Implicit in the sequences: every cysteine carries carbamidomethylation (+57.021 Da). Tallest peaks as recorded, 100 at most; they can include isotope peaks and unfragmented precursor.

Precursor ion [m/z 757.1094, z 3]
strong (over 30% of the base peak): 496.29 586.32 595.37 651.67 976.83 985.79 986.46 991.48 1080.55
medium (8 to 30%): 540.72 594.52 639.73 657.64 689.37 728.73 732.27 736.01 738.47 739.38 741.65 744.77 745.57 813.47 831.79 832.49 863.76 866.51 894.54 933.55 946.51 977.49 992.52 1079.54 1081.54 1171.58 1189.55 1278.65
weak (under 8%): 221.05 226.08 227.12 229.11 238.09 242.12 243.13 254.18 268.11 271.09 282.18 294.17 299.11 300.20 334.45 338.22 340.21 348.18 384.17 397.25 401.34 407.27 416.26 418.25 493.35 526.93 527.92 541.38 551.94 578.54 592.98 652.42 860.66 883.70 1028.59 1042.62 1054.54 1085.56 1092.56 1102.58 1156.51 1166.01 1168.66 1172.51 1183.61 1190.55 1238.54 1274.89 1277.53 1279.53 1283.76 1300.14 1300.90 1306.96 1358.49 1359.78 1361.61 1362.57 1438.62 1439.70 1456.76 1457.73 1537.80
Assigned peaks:
894.54  y7
991.48  y8
496.29  y8^2
1092.56  y9
1189.55  y10
595.37  y10^2
651.67  y11^2
728.73  y13^2
985.79  y17^2
657.64  y17^3
1042.62  y18^2
299.11  b3
813.47  b7
1080.55  b10
540.72  b10^2
1278.65  b12
639.73  b12^2
744.77  b14^2
866.51  b16^2
1171.58  y10-18
586.32  y10-18^2
736.01  b14-18^2
271.09  a3
977.49  y17-17^2 or y17-18^2
992.52  y8 isotope
1081.54  b10 isotope
1172.51  y10-18 isotope
1190.55  y10 isotope
1279.53  b12 isotope
ID: ANIPWK[+4.0251]VPGLPTPIENMILR[+6.0201]
Match confidence: 0.99
Close rivals: none in contention
Modifications: a SILAC label on K6 and a heavy SILAC label on R20 | Formula: C99[13C]6H167[2H]4N27O26S | Mass error: +0.1 ppm | Intensity explained: 64% | Bond coverage: 10 of 19 | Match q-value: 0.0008 | From protein: Pre-mRNA-processing-splicing factor 8 (PRPF8, Q6P2Q9) | Protein positions: 722-741 | Species: Homo sapiens | Neutral mass: 2268.306 Da

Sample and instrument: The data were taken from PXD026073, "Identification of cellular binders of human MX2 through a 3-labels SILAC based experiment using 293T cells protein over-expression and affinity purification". Material from Homo sapiens was analysed. The digestion used trypsin. Spectra were acquired on LTQ Orbitrap Velos. Low-resolution MS/MS; allow 0.5 m/z on fragment masses.